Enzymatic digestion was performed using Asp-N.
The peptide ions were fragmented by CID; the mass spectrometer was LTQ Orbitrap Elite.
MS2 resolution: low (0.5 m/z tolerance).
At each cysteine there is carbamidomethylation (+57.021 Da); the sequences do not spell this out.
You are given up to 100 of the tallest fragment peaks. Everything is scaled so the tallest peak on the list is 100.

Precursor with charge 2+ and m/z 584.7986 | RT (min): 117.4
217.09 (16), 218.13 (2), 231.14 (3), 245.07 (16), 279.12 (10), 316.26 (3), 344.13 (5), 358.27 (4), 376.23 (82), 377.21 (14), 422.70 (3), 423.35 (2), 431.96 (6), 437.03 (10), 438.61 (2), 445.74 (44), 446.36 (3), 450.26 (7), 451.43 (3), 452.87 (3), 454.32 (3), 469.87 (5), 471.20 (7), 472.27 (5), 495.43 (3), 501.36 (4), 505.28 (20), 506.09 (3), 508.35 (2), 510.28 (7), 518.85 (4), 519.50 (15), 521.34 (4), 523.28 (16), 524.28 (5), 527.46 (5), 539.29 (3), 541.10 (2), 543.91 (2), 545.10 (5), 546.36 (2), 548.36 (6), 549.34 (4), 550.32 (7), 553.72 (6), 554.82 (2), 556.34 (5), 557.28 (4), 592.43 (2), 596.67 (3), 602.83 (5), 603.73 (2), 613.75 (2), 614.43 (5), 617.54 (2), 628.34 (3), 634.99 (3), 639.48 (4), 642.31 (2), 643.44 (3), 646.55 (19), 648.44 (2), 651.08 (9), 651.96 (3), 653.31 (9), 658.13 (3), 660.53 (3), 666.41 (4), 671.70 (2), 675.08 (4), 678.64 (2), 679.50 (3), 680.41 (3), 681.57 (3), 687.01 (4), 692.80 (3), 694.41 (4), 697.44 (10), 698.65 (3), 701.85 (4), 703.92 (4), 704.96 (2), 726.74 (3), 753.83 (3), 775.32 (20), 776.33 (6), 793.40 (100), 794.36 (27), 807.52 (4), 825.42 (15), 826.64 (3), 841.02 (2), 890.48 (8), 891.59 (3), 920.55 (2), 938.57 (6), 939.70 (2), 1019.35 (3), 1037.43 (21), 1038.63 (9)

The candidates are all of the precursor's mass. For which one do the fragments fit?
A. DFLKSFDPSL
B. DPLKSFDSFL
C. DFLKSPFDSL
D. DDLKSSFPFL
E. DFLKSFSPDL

Answer: D (DDLKSSFPFL). b and y ions matched: 6 for A, 10 for B, 5 for C, 17 for D and 7 for E.

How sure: 99%
Annotated peaks: b_7 at 793.40 | y_3 at 376.23 | b_8++ at 445.74 | b_7 13C at 794.36 | b_9 at 1037.43 | y_4-H2O at 505.28 | b_7-H2O at 775.32 | b_6 at 646.55 | y_4 at 523.28 | y_7 at 825.42 | b_9++ at 519.50 | y_3 13C at 377.21 | y_6 at 697.44 | y_2 at 279.12 | b_9 13C at 1038.63 | b_8 at 890.48 | y_8 at 938.57 | y_4 13C at 524.28 | b_3 at 344.13 | b_2 at 231.14 | y_4-H2O 13C at 506.09 | b_4-H2O at 454.32 | b_8 13C at 891.59 | b_6-H2O at 628.34 | y_8-H2O at 920.55 | y_8 13C at 939.70